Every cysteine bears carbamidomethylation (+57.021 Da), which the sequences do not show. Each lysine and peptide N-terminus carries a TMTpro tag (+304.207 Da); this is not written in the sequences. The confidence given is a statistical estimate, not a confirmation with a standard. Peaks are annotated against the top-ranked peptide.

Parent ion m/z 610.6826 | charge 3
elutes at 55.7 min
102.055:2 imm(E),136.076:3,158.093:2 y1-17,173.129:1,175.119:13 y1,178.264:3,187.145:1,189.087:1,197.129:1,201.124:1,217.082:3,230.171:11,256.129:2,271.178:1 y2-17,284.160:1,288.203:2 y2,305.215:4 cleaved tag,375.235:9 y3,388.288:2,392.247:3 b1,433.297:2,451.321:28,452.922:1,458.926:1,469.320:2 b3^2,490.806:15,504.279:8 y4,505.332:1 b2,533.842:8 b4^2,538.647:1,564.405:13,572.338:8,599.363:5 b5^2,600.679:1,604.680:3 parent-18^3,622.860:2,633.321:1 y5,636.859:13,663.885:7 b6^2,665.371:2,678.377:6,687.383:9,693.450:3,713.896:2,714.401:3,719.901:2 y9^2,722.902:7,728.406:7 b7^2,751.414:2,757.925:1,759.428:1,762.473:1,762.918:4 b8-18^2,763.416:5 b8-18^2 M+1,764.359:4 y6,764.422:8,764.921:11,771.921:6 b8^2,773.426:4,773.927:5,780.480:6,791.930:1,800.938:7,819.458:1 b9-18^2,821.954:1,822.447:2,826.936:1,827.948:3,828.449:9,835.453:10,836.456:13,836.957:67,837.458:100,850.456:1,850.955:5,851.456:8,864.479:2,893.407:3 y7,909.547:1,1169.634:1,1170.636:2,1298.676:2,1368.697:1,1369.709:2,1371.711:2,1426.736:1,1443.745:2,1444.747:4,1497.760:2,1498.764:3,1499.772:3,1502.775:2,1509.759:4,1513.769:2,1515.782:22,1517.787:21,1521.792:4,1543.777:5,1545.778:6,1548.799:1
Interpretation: SLKEMEESIR, probability 0.99
Mods: only the fixed ones
Calculated mass: 1829.0214 Da
Intensity explained: 17%
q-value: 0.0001
Protein match: Glucosidase 2 subunit beta (Prkcsh, O08795)
Residues: 376-385
Precursor neutral mass: 1829.026 Da
Residues the ladder does not order: none

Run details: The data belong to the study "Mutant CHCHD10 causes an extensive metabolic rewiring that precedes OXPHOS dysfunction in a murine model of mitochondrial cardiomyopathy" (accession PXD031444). organism=Mus musculus. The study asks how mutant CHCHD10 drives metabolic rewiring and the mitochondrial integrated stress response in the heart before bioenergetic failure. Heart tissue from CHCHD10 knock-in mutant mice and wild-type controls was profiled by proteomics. Sample conditions: material: heart. Proteins were digested with trypsin. Mass spectrometer Orbitrap Fusion Lumos, fragmentation HCD.